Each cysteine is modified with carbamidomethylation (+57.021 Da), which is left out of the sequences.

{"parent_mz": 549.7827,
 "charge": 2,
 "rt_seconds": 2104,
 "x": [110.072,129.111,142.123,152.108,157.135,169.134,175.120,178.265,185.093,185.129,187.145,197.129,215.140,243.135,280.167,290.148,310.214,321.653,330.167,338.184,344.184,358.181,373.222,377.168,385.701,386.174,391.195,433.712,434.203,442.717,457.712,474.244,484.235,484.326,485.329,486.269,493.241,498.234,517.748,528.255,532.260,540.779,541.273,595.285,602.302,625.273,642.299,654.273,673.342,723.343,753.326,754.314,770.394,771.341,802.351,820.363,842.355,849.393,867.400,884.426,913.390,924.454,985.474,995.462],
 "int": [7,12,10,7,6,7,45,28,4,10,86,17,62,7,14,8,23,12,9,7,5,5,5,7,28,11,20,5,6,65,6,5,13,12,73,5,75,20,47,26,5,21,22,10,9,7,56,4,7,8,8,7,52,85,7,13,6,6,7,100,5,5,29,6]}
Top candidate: LTLENHTDR, 99%
Theoretical neutral mass: 1097.5465 Da
Share of listed intensity explained: 65%
Bond coverage: 8 of 8
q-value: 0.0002
Protein match: Adenylate/guanylate cyclase protein (cyaH, Q2K8M7)
Taxon: Rhizobium etli
Order not shown by the fragments: none
Fragment assignments: 175.120 -> y1 +R; 290.148 -> y2 +D; 391.195 -> y3 +T; 528.255 -> y4 +H; 642.299 -> y5 +N; 321.653 -> y5^2; 771.341 -> y6 +E; 386.174 -> y6^2; 884.426 -> y7 +L; 442.717 -> y7^2; 985.474 -> y8 +T; 493.241 -> y8^2; 215.140 -> b2 +LT; 924.454 -> b8; 625.273 -> y5-17; 753.326 -> y6-18; 754.314 -> y6-17; 377.168 -> y6-18^2; 867.400 -> y7-17; 433.712 -> y7-18^2; 434.203 -> y7-17^2; 484.235 -> y8-18^2; 197.129 -> b2-18; 310.214 -> b3-18; 187.145 -> a2; 540.779 -> parent-18^2; 541.273 -> parent-17^2; 243.135 -> int. LE; 344.184 -> int. TLE; 110.072 -> H immonium

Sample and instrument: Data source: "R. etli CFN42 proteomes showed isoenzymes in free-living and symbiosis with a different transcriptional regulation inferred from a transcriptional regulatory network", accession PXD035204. Organism: Rhizobium etli CFN 42. Sample conditions: strain: CFN42; material: bacteroids from root nodules; setting: symbiosis with Phaseolus vulgaris; time: 18 days post-inoculation. Protease for the digest: trypsin. Spectra from LTQ, fragmentation method HCD.